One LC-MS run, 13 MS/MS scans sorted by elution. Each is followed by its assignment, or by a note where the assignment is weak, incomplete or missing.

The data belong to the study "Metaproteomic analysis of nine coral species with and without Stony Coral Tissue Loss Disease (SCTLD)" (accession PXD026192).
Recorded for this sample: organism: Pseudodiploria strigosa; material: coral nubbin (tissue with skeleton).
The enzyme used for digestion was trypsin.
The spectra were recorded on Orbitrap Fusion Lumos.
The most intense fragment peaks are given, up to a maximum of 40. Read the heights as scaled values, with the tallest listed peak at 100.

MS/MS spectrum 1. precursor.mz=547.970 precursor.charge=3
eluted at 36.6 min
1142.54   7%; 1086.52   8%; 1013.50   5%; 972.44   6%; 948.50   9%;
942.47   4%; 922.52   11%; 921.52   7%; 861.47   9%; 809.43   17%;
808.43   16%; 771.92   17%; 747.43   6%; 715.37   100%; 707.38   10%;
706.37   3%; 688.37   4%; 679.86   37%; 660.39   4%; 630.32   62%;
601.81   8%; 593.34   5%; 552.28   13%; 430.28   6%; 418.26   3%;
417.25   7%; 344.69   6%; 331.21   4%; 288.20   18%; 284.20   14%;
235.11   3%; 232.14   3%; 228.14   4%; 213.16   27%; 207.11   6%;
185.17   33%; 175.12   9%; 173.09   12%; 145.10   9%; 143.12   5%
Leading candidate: VILTAGGGSFGHKDGPK via the M+1 peak - very low, 35%
Neutral mass: 1640.888 Da (M+1 peak)
Identified fragments: 185.17 is a2+, 213.16 is b2+, 1086.52 is y11+

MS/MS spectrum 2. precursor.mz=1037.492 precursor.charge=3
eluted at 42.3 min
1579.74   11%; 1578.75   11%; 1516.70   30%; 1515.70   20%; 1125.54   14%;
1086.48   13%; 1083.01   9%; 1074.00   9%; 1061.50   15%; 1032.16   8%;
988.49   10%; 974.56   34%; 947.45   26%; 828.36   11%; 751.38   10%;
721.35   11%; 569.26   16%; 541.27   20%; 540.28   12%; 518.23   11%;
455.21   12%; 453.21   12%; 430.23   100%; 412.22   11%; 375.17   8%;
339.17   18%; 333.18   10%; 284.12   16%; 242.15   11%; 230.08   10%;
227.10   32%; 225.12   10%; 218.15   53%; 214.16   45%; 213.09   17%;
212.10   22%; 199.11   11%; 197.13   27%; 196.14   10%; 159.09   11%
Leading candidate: TSIQQAGMEETIKEILERIHDDM[Oxidation]YDK via the M+1 peak - very low, 20% or TSIQQAGM[Oxidation]EETIKEILERIHDDMYDK via the M+1 peak - very low, 20% or TSIQQ[Deamidated]AGMEETIKEILERIHDDM[Oxidation]YDK - very low, 10%
Neutral mass: 3109.454 Da (M+1 peak)
Identified fragments (best match): 430.23 is b4+, 541.27 is b5-NH3+, 540.28 is b5-H2O+, 412.22 is b4-H2O+, 1074.00 is y17-NH3++

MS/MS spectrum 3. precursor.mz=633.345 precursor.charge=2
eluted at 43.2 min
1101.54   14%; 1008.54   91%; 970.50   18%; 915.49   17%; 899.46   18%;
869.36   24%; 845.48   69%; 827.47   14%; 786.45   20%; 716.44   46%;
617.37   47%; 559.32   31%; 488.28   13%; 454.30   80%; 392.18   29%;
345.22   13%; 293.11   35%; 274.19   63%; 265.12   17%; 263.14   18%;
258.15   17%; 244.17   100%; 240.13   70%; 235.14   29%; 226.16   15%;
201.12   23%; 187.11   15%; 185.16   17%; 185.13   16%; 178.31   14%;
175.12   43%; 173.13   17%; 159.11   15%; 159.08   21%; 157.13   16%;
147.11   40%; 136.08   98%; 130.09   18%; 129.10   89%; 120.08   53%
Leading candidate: ASVYEVYPLPK - very high, 99%
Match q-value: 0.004; Neutral mass: 1264.675 Da; Termini: one end was not made by the enzyme
Identified fragments: 244.17 is y2+, 136.08 is immonium Y, 1008.54 is y8+, 129.10 is y1-H2O+, 454.30 is y4+, 240.13 is b3-H2O+, 845.48 is y7+, 617.37 is y5+, 716.44 is y6+, 147.11 is y1+, 293.11 is YE internal, 235.14 is VY-CO internal, 392.18 is VYE internal, 159.08 is b2+, 130.09 is y1-NH3+, 263.14 is VY internal, 258.15 is b3+, 265.12 is YE-CO internal, 159.11 is SV-CO internal, 187.11 is SV internal, 226.16 is y2-H2O+, 827.47 is y7-H2O+

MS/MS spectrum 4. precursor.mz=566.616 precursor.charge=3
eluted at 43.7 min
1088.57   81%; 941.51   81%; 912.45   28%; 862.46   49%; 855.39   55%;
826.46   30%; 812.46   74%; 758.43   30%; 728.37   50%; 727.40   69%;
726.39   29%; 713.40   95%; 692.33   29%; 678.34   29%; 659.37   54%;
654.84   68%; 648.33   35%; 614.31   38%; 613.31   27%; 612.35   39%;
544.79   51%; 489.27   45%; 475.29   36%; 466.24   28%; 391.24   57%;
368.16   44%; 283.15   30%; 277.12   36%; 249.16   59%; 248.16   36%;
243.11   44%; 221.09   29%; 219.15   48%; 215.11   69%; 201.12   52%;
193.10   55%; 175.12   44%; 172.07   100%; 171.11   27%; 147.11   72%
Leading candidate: none found
Neutral mass: 1696.826 Da

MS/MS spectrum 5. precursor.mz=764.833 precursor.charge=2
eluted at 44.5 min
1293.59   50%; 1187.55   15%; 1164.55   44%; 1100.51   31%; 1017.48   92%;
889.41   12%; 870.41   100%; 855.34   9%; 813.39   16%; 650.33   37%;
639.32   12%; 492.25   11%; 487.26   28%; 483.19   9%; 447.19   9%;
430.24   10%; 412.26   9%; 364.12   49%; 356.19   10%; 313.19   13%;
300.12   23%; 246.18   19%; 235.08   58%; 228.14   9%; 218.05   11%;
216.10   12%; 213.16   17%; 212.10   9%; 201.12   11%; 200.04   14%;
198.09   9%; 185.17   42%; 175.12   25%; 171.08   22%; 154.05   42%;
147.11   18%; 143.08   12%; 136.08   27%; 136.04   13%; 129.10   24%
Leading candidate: SM[Oxidation]EFFGYYGGPTR via the M+1 peak - very high, 99%
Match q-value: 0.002; Neutral mass: 1527.651 Da (M+1 peak)
Identified fragments: 870.41 is y8+, 1017.48 is y9+, 235.08 is b2+, 1293.59 is y11+, 364.12 is b3+, 1164.55 is y10+, 650.33 is y6+, 487.26 is y5+, 136.08 is immonium Y, 175.12 is y1+, 300.12 is b3-CH4SO+, 171.08 is b2-CH4SO+, 813.39 is y7+, 356.19 is y3-NH3+, 430.24 is y4+, 447.19 is b4-CH4SO+, 212.10 is GGP internal

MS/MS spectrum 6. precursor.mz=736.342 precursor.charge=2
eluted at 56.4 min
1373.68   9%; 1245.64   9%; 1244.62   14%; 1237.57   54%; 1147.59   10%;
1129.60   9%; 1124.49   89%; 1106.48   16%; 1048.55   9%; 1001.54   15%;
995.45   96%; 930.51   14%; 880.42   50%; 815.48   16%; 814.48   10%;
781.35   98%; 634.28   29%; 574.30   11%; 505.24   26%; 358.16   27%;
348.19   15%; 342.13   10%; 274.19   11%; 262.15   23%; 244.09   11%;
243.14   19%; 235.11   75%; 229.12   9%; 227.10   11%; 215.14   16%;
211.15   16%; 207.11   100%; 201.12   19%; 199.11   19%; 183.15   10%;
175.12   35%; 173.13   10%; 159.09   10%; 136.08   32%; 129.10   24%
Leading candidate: SFLEDVFQ[Deamidated]NESR - very high, 98%
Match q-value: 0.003; Neutral mass: 1470.669 Da
Identified fragments: 207.11 is a2+, 781.35 is y6+, 995.45 is y8+, 1124.49 is y9+, 235.11 is b2+, 1237.57 is y10+, 880.42 is y7+, 175.12 is y1+, 634.28 is y5+, 358.16 is LED internal, 505.24 is y4+, 262.15 is y2+, 243.14 is LE internal, 1106.48 is y9-H2O+, 215.14 is LE-CO internal, 348.19 is b3+, 244.09 is Q[Deamidated]N internal

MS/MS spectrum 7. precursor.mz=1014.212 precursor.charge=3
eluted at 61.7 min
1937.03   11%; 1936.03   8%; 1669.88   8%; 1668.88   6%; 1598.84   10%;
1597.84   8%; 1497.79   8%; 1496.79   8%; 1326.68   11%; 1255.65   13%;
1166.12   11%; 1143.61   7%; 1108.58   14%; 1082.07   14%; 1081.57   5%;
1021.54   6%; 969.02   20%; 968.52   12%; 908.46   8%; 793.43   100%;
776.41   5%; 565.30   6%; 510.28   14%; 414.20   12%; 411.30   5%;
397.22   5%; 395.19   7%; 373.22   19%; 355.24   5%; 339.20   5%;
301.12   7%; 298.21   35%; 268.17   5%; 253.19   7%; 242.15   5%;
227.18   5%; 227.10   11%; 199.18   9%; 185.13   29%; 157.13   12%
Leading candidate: no confident match
Neutral mass: 3039.614 Da

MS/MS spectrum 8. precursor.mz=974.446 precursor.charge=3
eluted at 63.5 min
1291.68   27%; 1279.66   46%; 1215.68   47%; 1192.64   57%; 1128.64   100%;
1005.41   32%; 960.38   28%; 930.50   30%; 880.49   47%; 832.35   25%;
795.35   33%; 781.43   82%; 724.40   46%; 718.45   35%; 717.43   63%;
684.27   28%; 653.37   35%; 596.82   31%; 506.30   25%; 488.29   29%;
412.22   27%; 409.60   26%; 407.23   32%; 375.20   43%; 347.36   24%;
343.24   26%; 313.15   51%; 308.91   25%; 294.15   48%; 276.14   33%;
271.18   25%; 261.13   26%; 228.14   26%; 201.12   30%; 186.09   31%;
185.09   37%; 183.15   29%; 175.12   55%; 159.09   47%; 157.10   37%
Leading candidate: ASNGDAWFEANGQMYSPSQVGAFVLM[Oxidation]K - high, 90%
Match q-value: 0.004; Neutral mass: 2920.316 Da
Identified fragments: 1128.64 is y11-CH4SO+, 781.43 is y7+, 717.43 is y7-CH4SO+, 1192.64 is y11+, 294.15 is y2+, 159.09 is immonium W, 880.49 is y8+, 1215.68 is y12-CH4SO+, 724.40 is y6+, 1279.66 is y12+, 375.20 is VGAF internal, 653.37 is y5+, 276.14 is y2-H2O+, 407.23 is y3+, 596.82 is y11++, 488.29 is y4-H2O+, 960.38 is b9-H2O+, 684.27 is b7-H2O+, 343.24 is y3-CH4SO+, 228.14 is VGA internal, 506.30 is y4+

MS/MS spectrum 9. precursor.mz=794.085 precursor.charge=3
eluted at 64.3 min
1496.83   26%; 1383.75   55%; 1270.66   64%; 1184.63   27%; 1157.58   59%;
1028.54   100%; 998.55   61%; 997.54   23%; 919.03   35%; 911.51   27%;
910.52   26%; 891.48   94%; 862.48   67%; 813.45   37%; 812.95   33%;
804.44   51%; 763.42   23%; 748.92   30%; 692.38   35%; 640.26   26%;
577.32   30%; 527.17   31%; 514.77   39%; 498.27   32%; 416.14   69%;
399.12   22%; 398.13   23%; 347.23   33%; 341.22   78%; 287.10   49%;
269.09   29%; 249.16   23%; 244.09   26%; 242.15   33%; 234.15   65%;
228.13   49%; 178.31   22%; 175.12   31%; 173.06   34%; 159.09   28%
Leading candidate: HYLDQLNLILAVVGSPSNADLQ - low, 40% or VLQRAVEEAQEMRGPRPEQR via the M+1 peak - very low, 5%
Different peptides fit this precursor.
Neutral mass: 2379.233 Da
Identified fragments (best match): 1270.66 is y13+, 1157.58 is y12+, 1383.75 is y14+, 242.15 is y2-H2O+, 1496.83 is y15+

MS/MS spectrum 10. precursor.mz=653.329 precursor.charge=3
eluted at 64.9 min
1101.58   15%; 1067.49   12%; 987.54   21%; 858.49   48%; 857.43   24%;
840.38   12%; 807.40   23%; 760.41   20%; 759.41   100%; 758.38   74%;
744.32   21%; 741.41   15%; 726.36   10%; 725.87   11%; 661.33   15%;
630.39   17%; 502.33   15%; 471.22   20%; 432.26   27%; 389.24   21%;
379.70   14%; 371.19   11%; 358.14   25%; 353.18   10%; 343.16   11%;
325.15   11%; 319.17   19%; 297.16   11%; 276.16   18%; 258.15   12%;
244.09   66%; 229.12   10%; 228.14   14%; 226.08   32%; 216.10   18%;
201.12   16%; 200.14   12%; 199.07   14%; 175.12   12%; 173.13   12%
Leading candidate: unassigned
Neutral mass: 1956.965 Da

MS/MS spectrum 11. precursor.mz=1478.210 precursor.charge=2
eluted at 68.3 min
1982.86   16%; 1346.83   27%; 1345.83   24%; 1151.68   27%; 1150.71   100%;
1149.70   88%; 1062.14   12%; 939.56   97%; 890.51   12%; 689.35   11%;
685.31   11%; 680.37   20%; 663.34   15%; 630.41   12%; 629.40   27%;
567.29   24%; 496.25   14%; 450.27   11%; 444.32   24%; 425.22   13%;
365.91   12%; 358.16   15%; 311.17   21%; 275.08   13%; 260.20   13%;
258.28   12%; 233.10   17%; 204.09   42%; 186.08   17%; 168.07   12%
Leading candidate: TMLEDLGMDEDDDEPVPLPNVNAAILK via the M+1 peak - high, 90%
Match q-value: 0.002; Neutral mass: 2954.405 Da (M+1 peak)
Identified fragments: 1150.71 is y11+ iso1, 939.56 is y9+, 1149.70 is y11+, 629.40 is y6+, 1346.83 is y13+ iso1, 1345.83 is y13+, 567.29 is PNVNAA internal, 444.32 is y4+, 311.17 is PNV internal, 233.10 is b2+, 358.16 is LED internal, 496.25 is PNVNA internal, 425.22 is PNVN internal, 260.20 is y2+, 685.31 is b6-H2O+

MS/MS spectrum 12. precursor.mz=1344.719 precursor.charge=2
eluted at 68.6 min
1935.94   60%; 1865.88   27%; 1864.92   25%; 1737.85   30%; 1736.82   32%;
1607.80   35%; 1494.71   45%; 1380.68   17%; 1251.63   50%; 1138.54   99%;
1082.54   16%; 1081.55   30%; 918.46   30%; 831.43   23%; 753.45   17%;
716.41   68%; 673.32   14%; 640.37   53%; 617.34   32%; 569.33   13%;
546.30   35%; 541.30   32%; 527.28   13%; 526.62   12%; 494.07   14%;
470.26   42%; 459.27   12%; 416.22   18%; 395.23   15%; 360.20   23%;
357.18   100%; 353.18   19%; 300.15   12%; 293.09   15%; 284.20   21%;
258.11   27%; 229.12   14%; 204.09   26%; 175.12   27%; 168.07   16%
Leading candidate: VEQIVAIAQELN[Deamidated]ALGYSKVDSVNAR - low, 50% or VEQIVAIAQ[Deamidated]ELNALGYSKVDSVNAR - very low, 35% or VEQIVAIAQELNALGYSKVDSVNAR via the M+1 peak - very low, 5%
Either deamidation, or the instrument picked a heavier isotope.
Neutral mass: 2687.423 Da
Identified fragments (best match): 357.18 is b3+, 640.37 is b6+, 470.26 is b4+, 546.30 is y5+, 175.12 is y1+, 360.20 is y3+, 284.20 is IVA internal, 753.45 is b7+, 229.12 is b2+, 569.33 is b5+, 459.27 is y4+, 300.15 is LN[Deamidated]A internal

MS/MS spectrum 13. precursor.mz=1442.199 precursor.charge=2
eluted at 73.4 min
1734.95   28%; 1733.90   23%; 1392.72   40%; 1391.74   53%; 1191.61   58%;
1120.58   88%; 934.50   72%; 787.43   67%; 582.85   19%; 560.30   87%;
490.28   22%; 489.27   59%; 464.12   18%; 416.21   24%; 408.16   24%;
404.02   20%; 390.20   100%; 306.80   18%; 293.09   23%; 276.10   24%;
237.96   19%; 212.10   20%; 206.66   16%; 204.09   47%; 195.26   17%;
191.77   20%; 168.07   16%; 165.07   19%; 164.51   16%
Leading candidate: M[Oxidation]QDQDDDATLTQLALAWFNLSVGGEK via the M+1 peak - low, 55%
Neutral mass: 2882.383 Da (M+1 peak)
Identified fragments: 390.20 is y4+, 489.27 is y5+, 1391.74 is y13+, 276.10 is b2+, 212.10 is b2-CH4SO+